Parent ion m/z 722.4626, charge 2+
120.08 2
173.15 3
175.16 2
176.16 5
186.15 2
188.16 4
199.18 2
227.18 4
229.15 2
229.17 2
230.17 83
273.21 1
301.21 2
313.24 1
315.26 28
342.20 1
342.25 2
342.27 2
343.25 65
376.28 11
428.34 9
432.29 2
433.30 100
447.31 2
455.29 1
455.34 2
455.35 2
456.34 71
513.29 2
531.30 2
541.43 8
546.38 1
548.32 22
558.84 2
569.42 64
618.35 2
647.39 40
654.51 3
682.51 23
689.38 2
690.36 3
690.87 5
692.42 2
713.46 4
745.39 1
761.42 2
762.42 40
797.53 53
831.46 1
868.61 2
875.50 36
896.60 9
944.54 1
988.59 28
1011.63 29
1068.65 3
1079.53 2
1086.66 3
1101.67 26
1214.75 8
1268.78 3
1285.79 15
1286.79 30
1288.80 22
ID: (+229.16)-LLLIDVDGK(+229.16) (firm, 99%)
Mods: a TMT 6/10/11-plex tag on the N-terminus and a TMT 6/10/11-plex tag on K9; Calculated mass: 1442.9114 Da; Precursor error: -0.5 ppm; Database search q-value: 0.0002; From protein: GH04176p (Sip1, Q7K5M6); Position in protein: 98-106; Organism: Drosophila melanogaster; Measured neutral mass: 1442.911 Da
Marked peaks:
* 376.28 = y1
* 433.30 = y2
* 548.32 = y3
* 647.39 = y4
* 762.42 = y5
* 875.50 = y6
* 988.59 = y7
* 1101.67 = y8
* 343.25 = b1
* 456.34 = b2
* 569.42 = b3
* 682.51 = b4
* 797.53 = b5
* 896.60 = b6
* 1011.63 = b7
* 1068.65 = b8
* 531.30 = y3-17
* 745.39 = y5-17
* 315.26 = a1
* 428.34 = a2
* 541.43 = a3
* 654.51 = a4
* 868.61 = a6
* 713.46 = prec-18^2+
* 199.18 = internal LL-28
* 227.18 = internal LL
* 342.20 = internal LID
* 455.29 = internal LLID
* 230.17 = tag ion

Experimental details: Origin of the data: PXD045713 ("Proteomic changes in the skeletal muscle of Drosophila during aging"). The origin of the sample is Drosophila melanogaster. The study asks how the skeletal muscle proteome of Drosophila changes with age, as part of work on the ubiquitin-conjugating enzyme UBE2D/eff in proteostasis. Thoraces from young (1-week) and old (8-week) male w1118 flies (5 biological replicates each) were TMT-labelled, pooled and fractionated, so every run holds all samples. Sample conditions: run type: fraction series; strain: w1118; material: thorax (skeletal muscle), male; mixed conditions: age 1 week and 8 weeks; fraction: 10. Digestion was done with trypsin. Run on Orbitrap Fusion, fragmented with HCD.